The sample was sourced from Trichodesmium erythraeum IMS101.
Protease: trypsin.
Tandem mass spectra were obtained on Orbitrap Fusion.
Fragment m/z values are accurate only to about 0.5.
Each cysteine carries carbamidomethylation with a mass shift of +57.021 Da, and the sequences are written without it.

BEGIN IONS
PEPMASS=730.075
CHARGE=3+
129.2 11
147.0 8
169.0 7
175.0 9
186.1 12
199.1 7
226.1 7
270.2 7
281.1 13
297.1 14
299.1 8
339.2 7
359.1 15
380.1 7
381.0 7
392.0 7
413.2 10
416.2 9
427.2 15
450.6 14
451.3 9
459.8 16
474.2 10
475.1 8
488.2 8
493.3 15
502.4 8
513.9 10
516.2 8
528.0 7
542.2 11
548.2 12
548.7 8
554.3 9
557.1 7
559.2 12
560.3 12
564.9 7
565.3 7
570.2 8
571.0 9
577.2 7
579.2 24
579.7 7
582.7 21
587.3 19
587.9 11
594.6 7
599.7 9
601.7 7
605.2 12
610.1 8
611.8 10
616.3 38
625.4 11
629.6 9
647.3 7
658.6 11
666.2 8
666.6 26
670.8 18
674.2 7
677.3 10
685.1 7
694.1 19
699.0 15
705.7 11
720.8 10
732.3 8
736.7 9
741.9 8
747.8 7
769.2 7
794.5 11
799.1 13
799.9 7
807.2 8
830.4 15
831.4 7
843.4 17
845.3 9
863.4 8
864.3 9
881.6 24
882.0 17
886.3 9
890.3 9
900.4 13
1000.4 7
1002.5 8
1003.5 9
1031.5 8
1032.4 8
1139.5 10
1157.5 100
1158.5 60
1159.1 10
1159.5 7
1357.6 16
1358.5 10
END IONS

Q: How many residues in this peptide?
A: Residue count: 20.

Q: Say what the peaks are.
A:
175.0,y1
359.1,y3
488.2,y4
616.3,y5
830.4,y7
1157.5,y10
579.2,y10²⁺
1357.6,y12
747.8,y13²⁺
881.6,y16²⁺
1002.5,y18²⁺
186.1,b2
299.1,b3
427.2,b4
459.8,b9²⁺
1031.5,b10
516.2,b10²⁺
564.9,b11²⁺
1139.5,y10-H2O
570.2,y10-H2O²⁺
169.0,b2-NH3
281.1,b3-H2O
900.4,b9-H2O
416.2,b8²⁺ or y7²⁺
1158.5,y10 M+1
1358.5,y12 M+1

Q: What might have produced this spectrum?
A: GKLQPGLHSIPTEVDKEIAR 0.99

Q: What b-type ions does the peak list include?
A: b2, b3, b4, b9, b10 and b11.

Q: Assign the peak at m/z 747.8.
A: It is y13²⁺ at m/z 747.8: the last 13 residues (HSIPTEVDKEIAR), charge 2+.

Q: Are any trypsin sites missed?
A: 2 missed, following K2 and K16.

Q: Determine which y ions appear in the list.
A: y1, y3, y4, y5, y7, y10, y12, y13, y16 and y18.